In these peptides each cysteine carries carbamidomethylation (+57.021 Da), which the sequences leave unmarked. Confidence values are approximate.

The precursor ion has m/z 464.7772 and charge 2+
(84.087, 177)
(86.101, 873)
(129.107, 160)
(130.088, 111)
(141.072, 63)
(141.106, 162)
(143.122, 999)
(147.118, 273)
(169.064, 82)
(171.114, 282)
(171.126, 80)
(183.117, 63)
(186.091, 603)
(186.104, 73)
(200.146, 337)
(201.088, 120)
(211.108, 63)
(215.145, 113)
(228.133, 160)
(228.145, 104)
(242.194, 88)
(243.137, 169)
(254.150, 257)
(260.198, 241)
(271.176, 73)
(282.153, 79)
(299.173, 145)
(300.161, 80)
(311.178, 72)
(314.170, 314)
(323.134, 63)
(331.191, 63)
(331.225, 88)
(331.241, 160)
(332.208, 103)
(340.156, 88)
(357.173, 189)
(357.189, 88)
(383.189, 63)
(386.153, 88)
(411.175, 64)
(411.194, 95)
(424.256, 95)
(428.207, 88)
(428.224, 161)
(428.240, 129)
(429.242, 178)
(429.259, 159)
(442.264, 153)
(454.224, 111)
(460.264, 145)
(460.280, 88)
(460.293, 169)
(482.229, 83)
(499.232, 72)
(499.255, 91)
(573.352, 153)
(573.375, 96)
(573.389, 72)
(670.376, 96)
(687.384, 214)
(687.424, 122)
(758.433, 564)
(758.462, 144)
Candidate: GLANIEALK - uncertain or GLANIEAIK - uncertain
Observed mass: 927.540 Da
Fragment annotation (first sequence):
(84.087, 177) ?
(86.101, 873) ?
(129.107, 160) ?
(130.088, 111) y1-17
(141.072, 63) ?
(141.106, 162) ?
(143.122, 999) a2
(147.118, 273) y1
(169.064, 82) ?
(171.114, 282) b2
(171.126, 80) ?
(183.117, 63) ?
(186.091, 603) ?
(186.104, 73) ?
(200.146, 337) ?
(201.088, 120) ?
(211.108, 63) ?
(215.145, 113) ?
(228.133, 160) ?
(228.145, 104) ?
(242.194, 88) ?
(243.137, 169) ?
(254.150, 257) ?
(260.198, 241) y2
(271.176, 73) ?
(282.153, 79) ?
(299.173, 145) LAN internal
(300.161, 80) ?
(311.178, 72) ?
(314.170, 314) IEA internal
(323.134, 63) ?
(331.191, 63) ?
(331.225, 88) ?
(331.241, 160) y3
(332.208, 103) ?
(340.156, 88) ?
(357.173, 189) NIE internal
(357.189, 88) ?
(383.189, 63) ?
(386.153, 88) ?
(411.175, 64) ?
(411.194, 95) ?
(424.256, 95) ?
(428.207, 88) ?
(428.224, 161) ?
(428.240, 129) ?
(429.242, 178) ?
(429.259, 159) ?
(442.264, 153) y4-18
(454.224, 111) ?
(460.264, 145) ?
(460.280, 88) y4
(460.293, 169) ?
(482.229, 83) ?
(499.232, 72) ?
(499.255, 91) ?
(573.352, 153) y5
(573.375, 96) ?
(573.389, 72) ?
(670.376, 96) y6-17
(687.384, 214) y6
(687.424, 122) ?
(758.433, 564) y7
(758.462, 144) ?

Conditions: Protease used: trypsin.